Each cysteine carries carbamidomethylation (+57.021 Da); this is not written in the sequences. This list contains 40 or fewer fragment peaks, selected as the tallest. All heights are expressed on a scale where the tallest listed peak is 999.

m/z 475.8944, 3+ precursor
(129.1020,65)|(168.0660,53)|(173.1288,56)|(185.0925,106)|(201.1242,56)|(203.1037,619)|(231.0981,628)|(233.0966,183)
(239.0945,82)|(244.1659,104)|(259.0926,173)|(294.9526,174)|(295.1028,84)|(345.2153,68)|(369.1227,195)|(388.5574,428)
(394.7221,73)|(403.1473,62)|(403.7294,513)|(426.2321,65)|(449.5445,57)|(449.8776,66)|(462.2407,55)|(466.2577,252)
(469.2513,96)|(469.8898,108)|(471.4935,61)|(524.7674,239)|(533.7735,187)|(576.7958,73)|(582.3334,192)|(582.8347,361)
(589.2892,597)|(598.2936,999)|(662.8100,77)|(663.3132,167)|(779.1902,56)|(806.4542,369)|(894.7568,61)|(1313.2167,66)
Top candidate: TEEEMPQVHTPK [99%]
Formula: C60H96N16O22S; Monoisotopic mass: 1424.6606 Da; Protein: DNA replication licensing factor MCM3 (MCM3, P25205); Location: 713-724; Organism: Homo sapiens; Measured neutral mass: 1424.661 Da; Residues the ladder does not order: P6-H9, P11-K12
Fragment matches:
  129.1020 y1-H2O
  203.1037 a2
  231.0981 b2
  244.1659 y2
  259.0926 int EE
  345.2153 y3
  394.7221 y7-H2O 2+
  403.7294 y7 2+
  469.2513 y8 2+
  469.8898 precursor-H2O 3+
  524.7674 y9-H2O 2+
  533.7735 y9 2+
  589.2892 y10-H2O 2+
  598.2936 y10 2+
  662.8100 y11 2+
  806.4542 y7

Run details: Material from Homo sapiens was analysed. Tandem mass spectra were obtained by HCD.